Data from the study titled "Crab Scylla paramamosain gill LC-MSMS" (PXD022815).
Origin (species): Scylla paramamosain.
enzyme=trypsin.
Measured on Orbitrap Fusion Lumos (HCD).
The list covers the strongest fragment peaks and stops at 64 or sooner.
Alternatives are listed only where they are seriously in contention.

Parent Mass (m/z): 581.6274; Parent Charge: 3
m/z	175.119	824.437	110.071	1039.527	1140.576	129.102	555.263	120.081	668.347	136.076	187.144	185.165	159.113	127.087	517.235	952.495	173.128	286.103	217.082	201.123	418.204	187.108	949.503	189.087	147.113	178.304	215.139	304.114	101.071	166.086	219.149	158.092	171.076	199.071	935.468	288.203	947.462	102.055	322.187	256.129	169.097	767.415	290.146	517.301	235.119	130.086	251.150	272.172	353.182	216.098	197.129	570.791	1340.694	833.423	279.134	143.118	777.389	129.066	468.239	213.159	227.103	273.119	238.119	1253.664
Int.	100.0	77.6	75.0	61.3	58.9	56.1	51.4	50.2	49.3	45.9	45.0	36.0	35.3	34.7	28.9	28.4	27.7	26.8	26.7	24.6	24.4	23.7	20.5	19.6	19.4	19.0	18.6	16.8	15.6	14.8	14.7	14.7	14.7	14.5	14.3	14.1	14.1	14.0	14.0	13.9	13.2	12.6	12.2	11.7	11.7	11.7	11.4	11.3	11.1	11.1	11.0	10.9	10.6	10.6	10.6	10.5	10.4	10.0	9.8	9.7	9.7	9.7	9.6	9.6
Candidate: VSSESLTSQGVLHQDR (confident, 99%)
Molecular formula: C71H119N23O28 | Explained intensity: 69% | Neutral mass: 1741.860 Da
Interpreted peaks: 175.119: y_1, 290.146: y_2, 418.204: y_3, 555.263: y_4, 668.347: y_5, 767.415: y_6, 824.437: y_7, 952.495: y_8, 1039.527: y_9, 1140.576: y_10, 570.791: y_10^2+, 1253.664: y_11, 1340.694: y_12, 187.108: b_2, 158.092: y_1-NH3, 273.119: y_2-NH3, 935.468: y_8-NH3, 468.239: y_8-NH3^2+, 169.097: b_2-H2O, 256.129: b_3-H2O, 159.113: a_2, 171.076: int. TS-H2O, 173.128: int. SL-CO, 185.165: int. VL-CO, 187.144: int. LT-CO, 189.087: int. TS, 197.129: int. LT-H2O, 199.071: int. SE-H2O, 201.123: int. SL, 213.159: int. VL, 215.139: int. LT, 216.098: int. SQ, 217.082: int. SE, 251.150: int. LH, 286.103: int. SSE-H2O, 304.114: int. SSE, 101.071: Q immonium, 102.055: E immonium, 110.071: H immonium